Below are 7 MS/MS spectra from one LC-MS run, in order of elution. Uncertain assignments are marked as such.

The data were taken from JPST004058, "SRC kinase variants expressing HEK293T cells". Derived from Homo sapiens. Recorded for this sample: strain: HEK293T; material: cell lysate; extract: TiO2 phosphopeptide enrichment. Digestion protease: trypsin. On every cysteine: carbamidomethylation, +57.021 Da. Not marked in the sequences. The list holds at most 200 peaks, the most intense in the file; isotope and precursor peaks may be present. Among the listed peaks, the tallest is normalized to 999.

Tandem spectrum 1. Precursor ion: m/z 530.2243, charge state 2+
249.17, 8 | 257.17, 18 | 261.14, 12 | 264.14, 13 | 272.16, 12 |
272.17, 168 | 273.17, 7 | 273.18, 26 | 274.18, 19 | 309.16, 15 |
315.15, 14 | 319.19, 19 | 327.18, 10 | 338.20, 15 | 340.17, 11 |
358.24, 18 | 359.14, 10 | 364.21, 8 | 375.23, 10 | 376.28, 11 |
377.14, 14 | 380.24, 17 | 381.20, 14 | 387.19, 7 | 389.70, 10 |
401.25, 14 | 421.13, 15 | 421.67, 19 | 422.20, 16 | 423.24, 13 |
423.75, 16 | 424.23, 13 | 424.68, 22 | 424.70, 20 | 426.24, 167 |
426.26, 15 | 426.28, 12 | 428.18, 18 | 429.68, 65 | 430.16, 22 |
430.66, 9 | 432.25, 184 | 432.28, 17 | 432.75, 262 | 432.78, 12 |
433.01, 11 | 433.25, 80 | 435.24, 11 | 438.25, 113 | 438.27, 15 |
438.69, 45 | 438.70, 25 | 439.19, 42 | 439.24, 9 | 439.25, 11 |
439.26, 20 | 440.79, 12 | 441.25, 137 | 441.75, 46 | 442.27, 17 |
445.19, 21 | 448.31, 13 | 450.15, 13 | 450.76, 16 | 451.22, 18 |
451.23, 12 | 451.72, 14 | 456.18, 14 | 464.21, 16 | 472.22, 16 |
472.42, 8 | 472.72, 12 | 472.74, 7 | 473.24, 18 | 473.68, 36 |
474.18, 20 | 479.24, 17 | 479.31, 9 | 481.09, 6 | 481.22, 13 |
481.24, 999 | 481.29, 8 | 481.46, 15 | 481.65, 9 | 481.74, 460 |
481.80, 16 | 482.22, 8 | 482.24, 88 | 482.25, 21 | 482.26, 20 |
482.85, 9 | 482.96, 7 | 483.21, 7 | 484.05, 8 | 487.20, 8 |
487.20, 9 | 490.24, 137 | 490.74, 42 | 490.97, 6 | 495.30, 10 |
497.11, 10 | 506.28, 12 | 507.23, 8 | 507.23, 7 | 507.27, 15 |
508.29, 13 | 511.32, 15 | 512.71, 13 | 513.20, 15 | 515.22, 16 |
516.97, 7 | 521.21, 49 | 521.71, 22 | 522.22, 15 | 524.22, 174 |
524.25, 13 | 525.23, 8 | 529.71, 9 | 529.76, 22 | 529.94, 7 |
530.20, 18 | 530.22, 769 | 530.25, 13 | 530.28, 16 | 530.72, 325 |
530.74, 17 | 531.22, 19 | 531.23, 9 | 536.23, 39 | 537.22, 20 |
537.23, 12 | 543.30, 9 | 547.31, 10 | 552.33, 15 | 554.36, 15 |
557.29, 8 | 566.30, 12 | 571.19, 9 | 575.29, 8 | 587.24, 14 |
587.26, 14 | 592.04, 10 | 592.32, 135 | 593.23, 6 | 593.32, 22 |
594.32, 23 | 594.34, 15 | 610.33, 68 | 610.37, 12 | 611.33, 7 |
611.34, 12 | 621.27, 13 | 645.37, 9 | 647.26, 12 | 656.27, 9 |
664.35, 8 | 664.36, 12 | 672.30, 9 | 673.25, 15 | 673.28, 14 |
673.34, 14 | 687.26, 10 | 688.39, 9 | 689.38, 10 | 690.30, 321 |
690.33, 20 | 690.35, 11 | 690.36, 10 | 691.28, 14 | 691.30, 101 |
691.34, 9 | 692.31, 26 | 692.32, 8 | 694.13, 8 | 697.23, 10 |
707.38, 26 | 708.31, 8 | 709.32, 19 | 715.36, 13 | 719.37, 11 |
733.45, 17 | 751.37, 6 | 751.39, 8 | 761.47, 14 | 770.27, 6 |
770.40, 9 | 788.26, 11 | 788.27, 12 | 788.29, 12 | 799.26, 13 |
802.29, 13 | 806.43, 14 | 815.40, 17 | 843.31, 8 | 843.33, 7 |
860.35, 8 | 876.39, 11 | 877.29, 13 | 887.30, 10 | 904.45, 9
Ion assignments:
272.17	y2
536.23	y4
430.16	y6 2+
473.68	y7 2+
524.22	b4
621.27	b5
788.27	b6
438.25	y4-H3PO4
424.70	y7-H3PO4 2+
426.24	b4-H3PO4
690.30	b6-H3PO4
770.27	b6-H2O
481.24	prec-H3PO4 2+
521.21	prec-H2O 2+
530.22	prec 2+
430.66	y6 2+ isotope
474.18	y7 2+ isotope
521.71	prec-H2O 2+ isotope
522.22	prec-H2O 2+ 2nd isotope
525.23	b4 isotope
530.72	prec 2+ isotope
531.23	prec 2+ 2nd isotope
537.23	y4 isotope
Proposed sequence: LSRS(ph)PS(ph)PR
Confidence: 80%
Competing matches: LS(ph)RSPS(ph)PR (5%); none of these (15%)
Too few site-determining ions to place the modification firmly.
Protein: Serine/arginine-rich splicing factor 11 (SRSF11, Q05519)

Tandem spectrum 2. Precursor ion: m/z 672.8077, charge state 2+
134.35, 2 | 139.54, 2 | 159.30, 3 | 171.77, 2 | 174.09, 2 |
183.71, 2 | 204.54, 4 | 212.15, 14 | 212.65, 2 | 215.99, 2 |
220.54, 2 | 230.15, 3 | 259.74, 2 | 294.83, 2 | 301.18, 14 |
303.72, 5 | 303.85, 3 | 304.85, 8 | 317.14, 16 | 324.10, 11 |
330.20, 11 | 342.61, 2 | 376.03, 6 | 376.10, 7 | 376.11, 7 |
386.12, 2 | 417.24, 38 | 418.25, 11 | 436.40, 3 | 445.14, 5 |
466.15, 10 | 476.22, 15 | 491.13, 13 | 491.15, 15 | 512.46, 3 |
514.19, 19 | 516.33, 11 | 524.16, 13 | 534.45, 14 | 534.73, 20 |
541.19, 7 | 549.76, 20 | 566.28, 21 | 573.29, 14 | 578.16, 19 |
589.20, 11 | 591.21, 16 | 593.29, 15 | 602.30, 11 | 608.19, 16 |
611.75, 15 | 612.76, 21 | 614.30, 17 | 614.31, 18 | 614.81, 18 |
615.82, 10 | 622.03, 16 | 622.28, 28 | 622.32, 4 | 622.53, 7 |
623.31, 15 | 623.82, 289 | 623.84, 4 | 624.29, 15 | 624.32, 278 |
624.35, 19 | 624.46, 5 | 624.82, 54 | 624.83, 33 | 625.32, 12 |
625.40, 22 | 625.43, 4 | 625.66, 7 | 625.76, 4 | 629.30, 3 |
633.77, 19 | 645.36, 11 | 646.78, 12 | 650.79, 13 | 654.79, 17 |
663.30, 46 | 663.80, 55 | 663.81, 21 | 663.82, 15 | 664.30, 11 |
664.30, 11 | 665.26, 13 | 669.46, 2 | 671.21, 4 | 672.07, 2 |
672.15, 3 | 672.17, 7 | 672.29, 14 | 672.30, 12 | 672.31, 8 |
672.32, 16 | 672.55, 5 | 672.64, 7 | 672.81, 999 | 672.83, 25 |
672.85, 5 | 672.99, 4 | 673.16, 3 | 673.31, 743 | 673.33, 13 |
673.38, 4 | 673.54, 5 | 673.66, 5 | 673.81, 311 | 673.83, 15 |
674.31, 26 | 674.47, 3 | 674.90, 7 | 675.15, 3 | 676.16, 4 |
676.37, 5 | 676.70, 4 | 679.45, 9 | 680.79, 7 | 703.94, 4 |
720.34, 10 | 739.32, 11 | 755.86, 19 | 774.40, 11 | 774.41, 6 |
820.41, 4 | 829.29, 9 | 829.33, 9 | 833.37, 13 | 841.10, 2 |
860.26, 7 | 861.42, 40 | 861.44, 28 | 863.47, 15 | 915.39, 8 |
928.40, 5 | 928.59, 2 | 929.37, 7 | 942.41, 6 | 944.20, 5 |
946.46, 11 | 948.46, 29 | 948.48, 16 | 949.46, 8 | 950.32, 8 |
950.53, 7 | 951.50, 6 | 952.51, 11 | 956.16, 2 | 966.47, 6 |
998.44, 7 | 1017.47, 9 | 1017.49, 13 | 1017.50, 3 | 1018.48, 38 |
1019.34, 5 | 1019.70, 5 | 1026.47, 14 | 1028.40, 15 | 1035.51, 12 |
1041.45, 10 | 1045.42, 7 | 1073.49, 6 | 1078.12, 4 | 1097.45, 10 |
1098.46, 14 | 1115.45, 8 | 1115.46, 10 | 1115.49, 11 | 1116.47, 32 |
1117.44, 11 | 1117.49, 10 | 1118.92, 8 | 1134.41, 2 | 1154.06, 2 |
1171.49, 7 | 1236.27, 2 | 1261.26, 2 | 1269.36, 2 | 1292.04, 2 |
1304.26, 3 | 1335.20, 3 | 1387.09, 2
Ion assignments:
417.24	y3
645.36	y5
774.40	y6
861.44	y7
948.46	y8
1115.46	y9
622.28	y10 2+
230.15	b2
829.29	b7
1041.45	b9
1017.49	y9-H3PO4
1097.45	y9-H2O
573.29	y10-H3PO4 2+
623.82	prec-H3PO4 2+
663.80	prec-H2O 2+
672.81	prec 2+
418.25	y3 isotope
624.32	prec-H3PO4 2+ isotope
624.82	prec-H3PO4 2+ 2nd isotope
625.32	prec-H3PO4 2+ 3rd isotope
664.30	prec-H2O 2+ isotope
949.46	y8 isotope
Proposed sequence: TKS(ph)SSEEVLER
Confidence: 95%
Share of listed intensity explained: 43%
Cleavages seen: 9 of 10
Protein: Sodium/hydrogen exchanger 7 (SLC9A7, Q96T83)

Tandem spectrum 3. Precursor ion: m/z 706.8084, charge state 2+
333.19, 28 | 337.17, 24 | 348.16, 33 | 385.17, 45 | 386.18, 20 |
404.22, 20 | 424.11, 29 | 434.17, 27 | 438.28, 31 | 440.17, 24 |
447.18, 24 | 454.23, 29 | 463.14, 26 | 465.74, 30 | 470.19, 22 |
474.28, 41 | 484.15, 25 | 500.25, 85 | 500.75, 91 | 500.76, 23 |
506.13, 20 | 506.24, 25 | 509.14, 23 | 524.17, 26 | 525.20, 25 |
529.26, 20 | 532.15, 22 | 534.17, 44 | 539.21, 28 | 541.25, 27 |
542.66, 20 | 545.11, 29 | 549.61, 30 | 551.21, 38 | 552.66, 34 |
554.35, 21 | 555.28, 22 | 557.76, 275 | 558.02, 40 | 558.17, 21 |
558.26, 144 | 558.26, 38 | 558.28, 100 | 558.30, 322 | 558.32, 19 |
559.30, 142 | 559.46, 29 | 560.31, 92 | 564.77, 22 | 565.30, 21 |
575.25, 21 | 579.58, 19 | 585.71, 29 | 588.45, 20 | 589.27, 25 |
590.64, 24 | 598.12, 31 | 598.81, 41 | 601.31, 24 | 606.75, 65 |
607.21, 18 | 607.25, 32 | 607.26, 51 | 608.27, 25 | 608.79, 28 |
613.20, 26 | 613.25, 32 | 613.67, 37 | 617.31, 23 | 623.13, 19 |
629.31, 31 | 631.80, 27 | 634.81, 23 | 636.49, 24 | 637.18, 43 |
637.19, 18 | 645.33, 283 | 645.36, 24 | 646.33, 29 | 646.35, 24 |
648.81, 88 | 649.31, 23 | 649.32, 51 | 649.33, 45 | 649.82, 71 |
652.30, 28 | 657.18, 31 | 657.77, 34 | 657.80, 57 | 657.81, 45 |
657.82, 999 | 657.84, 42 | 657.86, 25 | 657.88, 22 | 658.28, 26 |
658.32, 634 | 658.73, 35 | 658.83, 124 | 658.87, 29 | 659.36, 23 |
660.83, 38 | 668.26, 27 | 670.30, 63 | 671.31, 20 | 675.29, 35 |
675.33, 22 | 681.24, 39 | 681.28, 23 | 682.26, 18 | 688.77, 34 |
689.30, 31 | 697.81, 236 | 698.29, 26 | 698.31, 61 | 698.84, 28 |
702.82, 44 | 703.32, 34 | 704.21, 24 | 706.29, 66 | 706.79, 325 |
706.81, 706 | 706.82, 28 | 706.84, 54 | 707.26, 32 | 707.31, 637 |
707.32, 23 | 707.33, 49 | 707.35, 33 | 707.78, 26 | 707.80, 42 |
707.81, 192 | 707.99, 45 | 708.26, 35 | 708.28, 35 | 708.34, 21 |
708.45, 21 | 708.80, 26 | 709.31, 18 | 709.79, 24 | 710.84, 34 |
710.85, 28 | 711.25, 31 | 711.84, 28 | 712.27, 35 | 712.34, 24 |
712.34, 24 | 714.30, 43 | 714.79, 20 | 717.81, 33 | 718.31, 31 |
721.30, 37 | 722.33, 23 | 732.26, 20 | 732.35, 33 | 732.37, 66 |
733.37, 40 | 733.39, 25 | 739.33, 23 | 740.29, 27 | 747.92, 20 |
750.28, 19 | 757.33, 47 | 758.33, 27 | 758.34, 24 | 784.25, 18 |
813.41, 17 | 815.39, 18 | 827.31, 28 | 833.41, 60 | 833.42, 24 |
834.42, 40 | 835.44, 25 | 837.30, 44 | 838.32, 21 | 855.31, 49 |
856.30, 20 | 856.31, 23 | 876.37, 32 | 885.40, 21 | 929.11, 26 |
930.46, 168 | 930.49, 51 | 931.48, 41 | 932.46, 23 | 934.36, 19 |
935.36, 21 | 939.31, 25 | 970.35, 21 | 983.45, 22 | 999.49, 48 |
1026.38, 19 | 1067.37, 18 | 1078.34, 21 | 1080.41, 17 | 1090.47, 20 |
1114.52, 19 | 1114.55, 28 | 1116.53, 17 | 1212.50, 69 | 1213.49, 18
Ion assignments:
333.19	y3
404.22	y4
558.30	y6
645.33	y7
732.37	y8
833.41	y9
930.46	y10
465.74	y10 2+
1212.50	y12
606.75	y12 2+
681.24	b6
855.31	b8
1080.41	b11
815.39	y9-H2O
999.49	y11-H3PO4
500.25	y11-H3PO4 2+
1114.52	y12-H3PO4
557.76	y12-H3PO4 2+
385.17	b4-H3PO4
670.30	b7-H3PO4
750.28	b7-H2O
757.33	b8-H3PO4
837.30	b8-H2O
934.36	b9-H2O
657.82	prec-H3PO4 2+
697.81	prec-H2O 2+
698.29	prec-NH3 2+
706.81	prec 2+
386.18	b4-H3PO4 isotope
500.75	y11-H3PO4 2+ isotope
558.26	y12-H3PO4 2+ isotope
559.30	y6 isotope
560.31	y6 2nd isotope
607.26	y12 2+ isotope
646.33	y7 isotope
671.31	b7-H3PO4 isotope
698.31	prec-H2O 2+ isotope
733.37	y8 isotope
758.34	b8-H3PO4 isotope
834.42	y9 isotope
856.31	b8 isotope
Proposed sequence: SLDS(ph)PTSSPGAGTR
Confidence: 99%
Share of listed intensity explained: 42%
Cleavages seen: 8 of 13
Protein: GEM-interacting protein (GMIP, Q9P107)

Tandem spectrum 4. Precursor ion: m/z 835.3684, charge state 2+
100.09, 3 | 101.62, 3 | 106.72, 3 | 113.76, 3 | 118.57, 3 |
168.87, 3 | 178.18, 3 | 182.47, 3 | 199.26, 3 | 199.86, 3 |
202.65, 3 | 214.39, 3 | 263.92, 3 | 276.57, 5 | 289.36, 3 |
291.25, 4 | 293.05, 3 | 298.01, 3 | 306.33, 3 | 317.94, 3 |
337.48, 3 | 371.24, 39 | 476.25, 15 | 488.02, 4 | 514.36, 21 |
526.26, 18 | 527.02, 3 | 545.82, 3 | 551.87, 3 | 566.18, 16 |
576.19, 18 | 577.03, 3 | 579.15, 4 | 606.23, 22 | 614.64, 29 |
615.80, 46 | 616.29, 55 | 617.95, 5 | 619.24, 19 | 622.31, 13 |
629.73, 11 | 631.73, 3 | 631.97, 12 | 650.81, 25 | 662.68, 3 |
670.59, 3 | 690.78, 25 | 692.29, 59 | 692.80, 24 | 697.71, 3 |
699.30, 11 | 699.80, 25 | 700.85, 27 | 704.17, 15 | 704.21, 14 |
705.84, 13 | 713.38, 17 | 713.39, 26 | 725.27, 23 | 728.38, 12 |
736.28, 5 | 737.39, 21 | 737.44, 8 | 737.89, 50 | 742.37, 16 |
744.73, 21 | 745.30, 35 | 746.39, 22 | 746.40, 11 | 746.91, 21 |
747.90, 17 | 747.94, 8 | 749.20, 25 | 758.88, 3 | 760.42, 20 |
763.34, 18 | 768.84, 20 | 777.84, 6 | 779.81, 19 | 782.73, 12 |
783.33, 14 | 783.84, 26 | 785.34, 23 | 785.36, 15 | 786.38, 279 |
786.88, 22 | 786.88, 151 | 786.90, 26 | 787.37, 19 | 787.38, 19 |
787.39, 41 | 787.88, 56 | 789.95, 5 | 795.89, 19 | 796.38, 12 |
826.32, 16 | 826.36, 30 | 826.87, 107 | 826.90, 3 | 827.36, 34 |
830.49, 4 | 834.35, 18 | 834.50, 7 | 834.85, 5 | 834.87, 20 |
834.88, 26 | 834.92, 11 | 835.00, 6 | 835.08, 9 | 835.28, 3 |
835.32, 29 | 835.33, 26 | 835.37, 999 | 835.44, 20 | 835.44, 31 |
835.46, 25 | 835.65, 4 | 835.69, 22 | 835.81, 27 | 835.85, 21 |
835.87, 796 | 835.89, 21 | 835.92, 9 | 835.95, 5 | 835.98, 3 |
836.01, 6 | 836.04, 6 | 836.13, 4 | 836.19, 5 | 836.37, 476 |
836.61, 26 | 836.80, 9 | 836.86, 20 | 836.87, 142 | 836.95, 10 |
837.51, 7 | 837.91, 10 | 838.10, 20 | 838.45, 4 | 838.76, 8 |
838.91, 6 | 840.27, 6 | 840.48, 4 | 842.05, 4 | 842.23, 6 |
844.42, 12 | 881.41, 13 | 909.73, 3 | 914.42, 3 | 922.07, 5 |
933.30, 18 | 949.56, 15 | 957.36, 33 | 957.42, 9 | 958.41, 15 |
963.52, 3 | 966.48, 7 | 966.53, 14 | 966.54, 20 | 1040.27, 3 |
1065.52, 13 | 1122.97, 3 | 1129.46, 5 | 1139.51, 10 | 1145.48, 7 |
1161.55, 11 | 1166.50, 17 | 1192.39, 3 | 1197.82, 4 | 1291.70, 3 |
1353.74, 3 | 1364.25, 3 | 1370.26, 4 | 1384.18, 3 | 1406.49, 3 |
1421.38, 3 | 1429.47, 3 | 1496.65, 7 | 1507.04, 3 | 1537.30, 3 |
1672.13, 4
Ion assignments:
371.24	y3
713.38	y6
966.53	y8
615.80	y10 2+
699.30	y11 2+
763.34	y12 2+
704.21	b6
957.36	b8
690.78	y11-NH3 2+
606.23	b6-H3PO4
786.38	prec-H3PO4 2+
826.36	prec-H2O 2+
826.87	prec-NH3 2+
835.37	prec 2+
616.29	y10 2+ isotope
786.88	prec-H3PO4 2+ isotope
786.88	prec-H3PO4 2+ isotope
787.38	prec-H3PO4 2+ 2nd isotope
Proposed sequence: GSKS(ph)PS(ph)PRPNMPVR
Confidence: 85%
Competing matches: none of these (15%)
Share of listed intensity explained: 36%
Cleavages seen: 6 of 13
Protein: 3'-5' RNA helicase YTHDC2 (YTHDC2, Q9H6S0)

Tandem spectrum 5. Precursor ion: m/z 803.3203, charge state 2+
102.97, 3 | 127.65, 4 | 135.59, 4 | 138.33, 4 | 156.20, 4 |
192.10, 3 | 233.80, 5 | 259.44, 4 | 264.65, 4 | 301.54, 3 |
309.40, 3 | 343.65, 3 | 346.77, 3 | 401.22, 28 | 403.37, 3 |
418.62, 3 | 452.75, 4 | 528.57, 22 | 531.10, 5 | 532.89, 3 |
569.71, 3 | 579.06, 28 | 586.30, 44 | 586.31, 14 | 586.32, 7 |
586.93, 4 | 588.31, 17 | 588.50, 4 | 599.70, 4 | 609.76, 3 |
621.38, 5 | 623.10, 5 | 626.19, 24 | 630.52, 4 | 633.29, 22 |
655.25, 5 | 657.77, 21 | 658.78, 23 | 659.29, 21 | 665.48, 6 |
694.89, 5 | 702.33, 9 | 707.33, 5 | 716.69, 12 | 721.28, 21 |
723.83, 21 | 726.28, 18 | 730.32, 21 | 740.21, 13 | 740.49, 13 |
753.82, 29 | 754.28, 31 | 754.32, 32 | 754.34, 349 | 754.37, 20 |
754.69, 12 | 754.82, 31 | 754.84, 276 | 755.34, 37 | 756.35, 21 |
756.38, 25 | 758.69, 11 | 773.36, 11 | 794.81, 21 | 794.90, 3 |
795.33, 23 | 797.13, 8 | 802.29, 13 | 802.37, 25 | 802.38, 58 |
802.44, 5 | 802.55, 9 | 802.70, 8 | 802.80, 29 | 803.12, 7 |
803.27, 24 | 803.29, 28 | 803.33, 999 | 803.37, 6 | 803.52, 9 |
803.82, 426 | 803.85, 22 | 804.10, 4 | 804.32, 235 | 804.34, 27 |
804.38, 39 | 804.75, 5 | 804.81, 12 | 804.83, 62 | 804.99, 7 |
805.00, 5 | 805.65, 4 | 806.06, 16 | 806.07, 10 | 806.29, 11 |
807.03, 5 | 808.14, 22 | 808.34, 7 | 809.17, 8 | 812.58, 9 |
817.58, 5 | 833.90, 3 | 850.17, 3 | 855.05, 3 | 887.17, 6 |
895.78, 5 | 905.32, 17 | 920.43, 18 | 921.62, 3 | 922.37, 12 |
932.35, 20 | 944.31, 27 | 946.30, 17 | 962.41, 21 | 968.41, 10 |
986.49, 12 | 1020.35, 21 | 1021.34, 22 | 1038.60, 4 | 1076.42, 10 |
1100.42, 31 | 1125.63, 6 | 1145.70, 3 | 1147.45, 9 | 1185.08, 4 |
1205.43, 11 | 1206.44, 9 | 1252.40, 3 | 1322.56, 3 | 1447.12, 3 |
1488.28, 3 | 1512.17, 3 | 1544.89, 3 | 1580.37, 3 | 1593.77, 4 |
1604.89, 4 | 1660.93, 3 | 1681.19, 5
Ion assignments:
401.22	y3
586.30	y5
905.32	b7
1020.35	b8
1205.43	b10
922.37	b8-H3PO4
754.34	prec-H3PO4 2+
794.81	prec-NH3 2+
803.33	prec 2+
803.82	prec 2+ isotope
804.32	prec 2+ 2nd isotope
1206.44	b10 isotope
Proposed sequence: S(ph)SSFREMDGQPER
Confidence: 50%
Competing matches: SSS(ph)FREMDGQPER (25%); SS(ph)SFREMDGQPER (15%)
Too few site-determining ions to place the modification firmly.
Protein: Tyrosine-protein kinase ABL1 (ABL1, P00519)

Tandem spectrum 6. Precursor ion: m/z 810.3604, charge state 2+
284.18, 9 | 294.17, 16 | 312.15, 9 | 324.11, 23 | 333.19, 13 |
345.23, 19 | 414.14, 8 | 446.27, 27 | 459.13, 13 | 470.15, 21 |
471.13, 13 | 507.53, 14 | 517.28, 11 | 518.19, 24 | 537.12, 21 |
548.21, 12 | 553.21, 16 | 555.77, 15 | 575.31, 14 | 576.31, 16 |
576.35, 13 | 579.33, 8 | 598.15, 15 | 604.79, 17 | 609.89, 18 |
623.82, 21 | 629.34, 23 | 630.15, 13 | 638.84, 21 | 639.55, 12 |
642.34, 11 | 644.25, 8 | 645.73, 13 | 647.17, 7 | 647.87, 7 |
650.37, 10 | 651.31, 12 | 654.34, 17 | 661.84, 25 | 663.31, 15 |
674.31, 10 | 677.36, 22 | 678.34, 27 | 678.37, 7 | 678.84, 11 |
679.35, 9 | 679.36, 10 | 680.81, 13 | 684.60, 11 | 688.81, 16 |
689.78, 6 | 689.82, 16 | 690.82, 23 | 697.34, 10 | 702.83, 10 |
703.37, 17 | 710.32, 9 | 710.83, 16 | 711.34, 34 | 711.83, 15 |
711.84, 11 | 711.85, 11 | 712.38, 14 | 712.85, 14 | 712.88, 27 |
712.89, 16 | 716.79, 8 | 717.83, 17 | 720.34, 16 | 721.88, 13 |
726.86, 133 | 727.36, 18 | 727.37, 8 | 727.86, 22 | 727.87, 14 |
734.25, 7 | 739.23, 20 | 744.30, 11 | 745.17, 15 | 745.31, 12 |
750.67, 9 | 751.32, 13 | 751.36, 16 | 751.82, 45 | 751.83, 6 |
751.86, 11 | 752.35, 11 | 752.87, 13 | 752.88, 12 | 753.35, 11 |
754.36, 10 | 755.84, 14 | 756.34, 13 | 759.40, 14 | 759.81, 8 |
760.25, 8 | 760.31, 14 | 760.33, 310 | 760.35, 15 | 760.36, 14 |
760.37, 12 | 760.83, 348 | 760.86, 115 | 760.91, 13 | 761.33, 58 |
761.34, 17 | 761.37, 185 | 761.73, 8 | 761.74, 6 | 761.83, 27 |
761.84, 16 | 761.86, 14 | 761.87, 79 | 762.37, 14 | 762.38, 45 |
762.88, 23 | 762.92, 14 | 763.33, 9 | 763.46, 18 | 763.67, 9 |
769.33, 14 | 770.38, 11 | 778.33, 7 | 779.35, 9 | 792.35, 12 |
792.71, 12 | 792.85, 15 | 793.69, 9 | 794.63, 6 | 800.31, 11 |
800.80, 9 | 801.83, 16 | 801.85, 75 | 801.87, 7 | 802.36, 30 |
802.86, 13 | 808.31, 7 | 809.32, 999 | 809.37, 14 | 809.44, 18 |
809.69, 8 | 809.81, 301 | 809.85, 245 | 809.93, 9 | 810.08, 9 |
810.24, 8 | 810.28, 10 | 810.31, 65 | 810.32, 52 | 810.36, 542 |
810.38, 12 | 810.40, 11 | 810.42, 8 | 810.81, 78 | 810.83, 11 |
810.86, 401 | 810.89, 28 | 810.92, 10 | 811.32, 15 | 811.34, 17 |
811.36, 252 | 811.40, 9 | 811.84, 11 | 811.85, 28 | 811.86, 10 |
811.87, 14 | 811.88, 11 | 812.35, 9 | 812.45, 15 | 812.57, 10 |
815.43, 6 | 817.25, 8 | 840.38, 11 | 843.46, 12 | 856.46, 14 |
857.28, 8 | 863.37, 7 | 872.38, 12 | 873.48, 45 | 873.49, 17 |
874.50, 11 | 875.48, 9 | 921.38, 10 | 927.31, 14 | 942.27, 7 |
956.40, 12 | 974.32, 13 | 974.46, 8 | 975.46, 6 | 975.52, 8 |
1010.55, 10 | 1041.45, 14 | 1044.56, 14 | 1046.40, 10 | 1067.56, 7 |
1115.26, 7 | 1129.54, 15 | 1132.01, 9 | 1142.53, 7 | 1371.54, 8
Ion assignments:
579.33	y5
650.37	y6
763.46	y7
975.52	y9
1142.53	y10
678.34	y12 2+
726.86	y13 2+
857.28	b7
1044.56	y10-H3PO4
629.34	y12-H3PO4 2+
644.25	b6-H3PO4
872.38	b8-H3PO4
1371.54	b12-NH3
674.31	b13-H3PO4 2+
761.37	prec-H3PO4 2+
801.85	prec-NH3 2+
810.36	prec 2+
678.84	y12 2+ isotope
679.35	y12 2+ 2nd isotope
727.36	y13 2+ isotope
727.37	y13 2+ isotope
727.86	y13 2+ 2nd isotope
802.36	prec-NH3 2+ isotope
802.86	prec-NH3 2+ 2nd isotope
Proposed sequence: S(ph)PGRS(ph)PDLAPHLGR
Confidence: 90%
Share of listed intensity explained: 18%
Cleavages seen: 7 of 13
Protein: Protein Daple (CCDC88C, Q9P219)

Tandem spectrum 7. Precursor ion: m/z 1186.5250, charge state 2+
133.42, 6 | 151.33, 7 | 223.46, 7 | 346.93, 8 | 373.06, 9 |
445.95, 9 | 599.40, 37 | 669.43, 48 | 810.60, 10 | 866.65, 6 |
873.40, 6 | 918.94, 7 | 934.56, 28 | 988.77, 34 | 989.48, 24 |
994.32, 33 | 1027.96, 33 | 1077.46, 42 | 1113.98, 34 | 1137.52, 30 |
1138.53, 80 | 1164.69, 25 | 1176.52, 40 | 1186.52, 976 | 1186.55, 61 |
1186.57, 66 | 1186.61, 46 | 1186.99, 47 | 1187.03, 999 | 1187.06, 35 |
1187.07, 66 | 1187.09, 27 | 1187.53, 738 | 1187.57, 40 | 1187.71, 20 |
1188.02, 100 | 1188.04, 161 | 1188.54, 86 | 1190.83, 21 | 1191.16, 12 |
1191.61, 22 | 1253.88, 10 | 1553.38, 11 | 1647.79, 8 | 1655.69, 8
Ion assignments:
669.43	y6
934.56	y9
1655.69	y14
1113.98	y19-NH3 2+
1137.52	prec-H3PO4 2+
1186.52	prec 2+
Proposed sequence: KRESESES(ph)DET(ph)PPAAPQLIK
Confidence: 20%
Competing matches: KRESES(ph)ESDET(ph)PPAAPQLIK (10%); KRESES(ph)ES(ph)DETPPAAPQLIK (10%); KRES(ph)ESES(ph)DETPPAAPQLIK (10%); none of these (50%)
Too few site-determining ions to place the modification firmly.